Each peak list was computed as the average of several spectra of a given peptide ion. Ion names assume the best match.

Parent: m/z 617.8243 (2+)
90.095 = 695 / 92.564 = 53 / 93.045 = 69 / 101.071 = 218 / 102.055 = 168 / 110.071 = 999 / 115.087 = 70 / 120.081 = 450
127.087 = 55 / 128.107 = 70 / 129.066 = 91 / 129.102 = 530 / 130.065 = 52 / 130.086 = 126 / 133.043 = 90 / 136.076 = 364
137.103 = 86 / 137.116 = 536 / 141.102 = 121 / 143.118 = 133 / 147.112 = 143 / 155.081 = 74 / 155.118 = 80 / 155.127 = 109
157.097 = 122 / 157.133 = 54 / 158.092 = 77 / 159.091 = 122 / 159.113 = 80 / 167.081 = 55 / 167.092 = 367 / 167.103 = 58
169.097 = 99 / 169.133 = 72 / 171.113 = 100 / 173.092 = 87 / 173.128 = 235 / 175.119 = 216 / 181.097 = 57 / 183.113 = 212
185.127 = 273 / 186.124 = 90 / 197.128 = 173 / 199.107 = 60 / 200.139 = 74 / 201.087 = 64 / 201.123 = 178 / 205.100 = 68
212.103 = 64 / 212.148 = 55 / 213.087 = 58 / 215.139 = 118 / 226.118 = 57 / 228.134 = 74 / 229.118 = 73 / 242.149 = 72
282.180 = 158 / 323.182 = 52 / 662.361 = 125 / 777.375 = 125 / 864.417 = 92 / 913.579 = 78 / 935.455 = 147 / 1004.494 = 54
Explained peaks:
* 185.127 = y1
* 282.180 = y2
* 662.361 = y6
* 777.375 = y7
* 864.417 = y8
* 935.455 = y9
* 201.123 = b2
* 183.113 = b2-H2O
* 173.128 = a2
* 110.071 = H immonium
Sequence: VTVASDAAHTPR[Label:13C(6)15N(4)], 99%
Chemical formula: C45[13C]6H85N13[15N]4O18
Theoretical neutral mass: 1233.6341 Da
Share of listed intensity explained: 26%
Backbone bonds with an ion: 7 of 11
Protein match: 2,3-dihydro-2,3-dihydroxybenzoate dehydrogenase (entA, P15047)
Species: Escherichia coli

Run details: The sample was sourced from Escherichia coli. Precursors were fragmented using HCD.